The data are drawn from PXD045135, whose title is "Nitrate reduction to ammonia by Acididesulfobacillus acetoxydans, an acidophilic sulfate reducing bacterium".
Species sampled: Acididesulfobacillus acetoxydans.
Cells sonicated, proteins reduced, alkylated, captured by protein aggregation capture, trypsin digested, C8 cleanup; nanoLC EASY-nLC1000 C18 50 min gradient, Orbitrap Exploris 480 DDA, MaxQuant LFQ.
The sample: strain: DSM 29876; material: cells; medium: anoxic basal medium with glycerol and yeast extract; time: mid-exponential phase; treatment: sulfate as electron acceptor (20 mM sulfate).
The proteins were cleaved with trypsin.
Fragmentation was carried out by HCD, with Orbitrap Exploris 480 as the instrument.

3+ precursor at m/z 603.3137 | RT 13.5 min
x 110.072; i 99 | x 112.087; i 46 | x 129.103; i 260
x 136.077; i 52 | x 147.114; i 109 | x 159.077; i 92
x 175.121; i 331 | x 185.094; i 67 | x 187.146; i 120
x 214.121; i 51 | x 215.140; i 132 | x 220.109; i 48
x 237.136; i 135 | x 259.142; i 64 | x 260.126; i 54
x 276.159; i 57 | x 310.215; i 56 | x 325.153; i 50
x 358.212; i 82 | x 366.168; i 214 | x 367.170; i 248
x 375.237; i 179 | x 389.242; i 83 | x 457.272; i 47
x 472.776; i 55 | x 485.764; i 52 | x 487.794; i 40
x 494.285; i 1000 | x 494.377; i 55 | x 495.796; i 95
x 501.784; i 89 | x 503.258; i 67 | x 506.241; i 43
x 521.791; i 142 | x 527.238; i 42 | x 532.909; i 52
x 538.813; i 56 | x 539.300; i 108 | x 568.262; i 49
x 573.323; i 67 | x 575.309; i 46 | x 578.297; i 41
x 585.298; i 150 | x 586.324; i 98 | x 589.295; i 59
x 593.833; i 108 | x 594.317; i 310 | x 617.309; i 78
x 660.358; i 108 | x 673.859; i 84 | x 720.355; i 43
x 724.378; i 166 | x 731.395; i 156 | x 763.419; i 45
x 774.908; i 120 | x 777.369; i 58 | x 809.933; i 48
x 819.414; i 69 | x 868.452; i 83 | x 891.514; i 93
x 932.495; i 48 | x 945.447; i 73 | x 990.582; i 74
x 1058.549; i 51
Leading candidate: TGTTTIIDHHASPMAVR, probability 99%
Molecular formula: C76H126N24O25S | Calculated monoisotopic mass: 1806.9047 Da | Precursor mass error: +8.1 ppm | Matched intensity: 23% | Bond coverage: 11 of 16 | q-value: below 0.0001 | Species: Acididesulfobacillus acetoxydans
Fragment assignments: 110.072: immonium H, 112.087: immonium R-17, 159.077: b2, 175.121: y1, 260.126: b3, 503.258: y9^2, 573.323: y5, 575.309: b6, 617.309: y11^2, 660.358: y6, 673.859: y12^2, 724.378: y13^2, 731.395: y7, 774.908: y14^2, 868.452: y8